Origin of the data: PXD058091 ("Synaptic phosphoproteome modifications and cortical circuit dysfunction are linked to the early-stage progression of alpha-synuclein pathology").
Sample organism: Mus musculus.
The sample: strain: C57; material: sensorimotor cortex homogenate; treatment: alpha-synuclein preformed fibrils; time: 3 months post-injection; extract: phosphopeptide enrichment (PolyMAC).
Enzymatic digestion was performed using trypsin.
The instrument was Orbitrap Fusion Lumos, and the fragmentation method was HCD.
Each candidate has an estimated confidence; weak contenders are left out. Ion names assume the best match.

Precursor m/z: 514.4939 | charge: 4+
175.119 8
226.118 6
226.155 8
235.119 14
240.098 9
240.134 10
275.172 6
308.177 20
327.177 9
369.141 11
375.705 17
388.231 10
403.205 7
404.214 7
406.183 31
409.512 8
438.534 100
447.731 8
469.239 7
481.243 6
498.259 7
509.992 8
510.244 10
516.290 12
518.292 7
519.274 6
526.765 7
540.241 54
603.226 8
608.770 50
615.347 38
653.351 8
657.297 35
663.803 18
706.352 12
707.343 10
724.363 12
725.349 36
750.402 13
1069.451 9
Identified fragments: y1 (175.12); int(PH) (235.12); b2-NH3 (240.10); b3-NH3 (369.14); y4 (388.23); y10^3 (406.18); y11^3 (438.53); b4-H2O (481.24); p-H2O^4 (509.99); p-H2O^4 isotope (510.24); y5 (519.27); y9^2 (540.24); y10^2 (608.77); y11^2 (657.30); b6-H2O (724.36); b6-NH3 (725.35)
Proposed peptides:
- QQELKDPHC(cam)RDEMAAAR [high]
Mods: carbamidomethylation on C9; Molecular formula: C82H135N29O29S2; Calculated mass: 2053.9422 Da; Bond coverage: 6 of 16; Protein: Catenin alpha-2 (Ctnna2, Q61301); Protein positions: 194-210; Observed mass: 2053.946 Da; Stretches of unproven order: Q1-D6, C9-E12